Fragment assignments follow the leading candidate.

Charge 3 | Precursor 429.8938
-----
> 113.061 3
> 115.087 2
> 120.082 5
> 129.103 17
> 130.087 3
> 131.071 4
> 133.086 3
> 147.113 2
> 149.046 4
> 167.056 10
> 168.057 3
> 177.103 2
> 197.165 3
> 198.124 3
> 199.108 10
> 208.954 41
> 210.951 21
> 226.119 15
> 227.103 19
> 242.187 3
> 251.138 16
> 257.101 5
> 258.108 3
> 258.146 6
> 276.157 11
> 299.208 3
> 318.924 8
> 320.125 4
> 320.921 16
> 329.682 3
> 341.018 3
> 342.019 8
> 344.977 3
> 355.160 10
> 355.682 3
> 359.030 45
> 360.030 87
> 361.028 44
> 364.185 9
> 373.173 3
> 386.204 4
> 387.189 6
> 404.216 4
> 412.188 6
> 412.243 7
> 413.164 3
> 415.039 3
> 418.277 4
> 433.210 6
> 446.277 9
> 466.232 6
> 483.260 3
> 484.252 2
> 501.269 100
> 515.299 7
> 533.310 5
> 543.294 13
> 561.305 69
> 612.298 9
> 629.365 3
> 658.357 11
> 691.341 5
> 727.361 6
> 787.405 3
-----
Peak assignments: 147.113 [y1 +K] | 276.157 [y2 +E] | 404.216 [y3 +Q] | 501.269 [y4 +P] | 251.138 [y4++] | 727.361 [y6 +PE] | 364.185 [y6++] | 242.187 [b2 +KI] | 299.208 [b3 +G] | 446.277 [b4 +F] | 561.305 [b5 +D] | 658.357 [b6 +P] | 329.682 [b6++] | 787.405 [b7 +E] | 129.103 [y1-H2O] | 130.087 [y1-NH3] | 258.146 [y2-H2O] | 386.204 [y3-H2O] | 387.189 [y3-NH3] | 483.260 [y4-H2O] | 612.298 [y5-H2O] | 543.294 [b5-H2O] | 533.310 [a5] | 320.125 [int(GFD)] | 355.160 [int(EPQ)] | 433.210 [int(IGFD)] | 120.082 [immonium F]
Interpretation: KIGFDPEPQEK - confident, 99%
Modified residues: none
Molecular formula: C58H90N14O19
Monoisotopic mass: 1286.6507 Da
Mass error: +6.9 ppm
Order not shown by the fragments: K1-I2

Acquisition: The sample derives from Homo sapiens. The protein sample was treated with trypsin for digestion. Tandem mass spectra were obtained by HCD.